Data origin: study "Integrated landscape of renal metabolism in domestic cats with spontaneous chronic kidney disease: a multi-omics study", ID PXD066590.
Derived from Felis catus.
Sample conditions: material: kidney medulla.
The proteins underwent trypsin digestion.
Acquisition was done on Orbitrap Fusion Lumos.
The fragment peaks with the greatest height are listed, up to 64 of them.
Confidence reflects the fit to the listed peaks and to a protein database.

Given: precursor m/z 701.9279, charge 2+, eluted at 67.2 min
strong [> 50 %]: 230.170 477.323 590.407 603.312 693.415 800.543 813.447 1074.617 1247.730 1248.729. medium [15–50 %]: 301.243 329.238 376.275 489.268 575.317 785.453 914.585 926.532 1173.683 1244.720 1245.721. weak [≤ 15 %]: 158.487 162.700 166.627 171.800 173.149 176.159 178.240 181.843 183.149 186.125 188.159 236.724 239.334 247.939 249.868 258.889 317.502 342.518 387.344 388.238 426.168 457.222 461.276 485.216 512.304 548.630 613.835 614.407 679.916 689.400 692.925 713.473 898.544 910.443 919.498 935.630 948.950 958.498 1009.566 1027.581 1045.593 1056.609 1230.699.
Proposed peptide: (+229.16)-VC(+57.02)NPIITK(+229.16)
Est. probability: 99%
Modifications: a TMT 6/10/11-plex tag on the N-terminus, carbamidomethylation on C2 and a TMT 6/10/11-plex tag on K8
Precursor mass error: -0.5 ppm
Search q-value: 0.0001
From protein: Heat shock protein family A (Hsp70) member 8 (HSPA8, A0ABI7YYV4)
Species: Felis catus
Ions assigned:
376.275,y1+
477.323,y2+
590.407,y3+
800.543,y5+
914.585,y6+
1074.617,y7+
329.238,b1+
489.268,b2+
603.312,b3+
813.447,b5+
926.532,b6+
1027.581,b7+
1056.609,y7-H2O+
1009.566,b7-H2O+
301.243,a1+
461.276,a2+
575.317,a3+
785.453,a5+
692.925,p-H2O++
693.415,p-NH3++
485.216,int C(+57.02)NPI
230.170,intact tag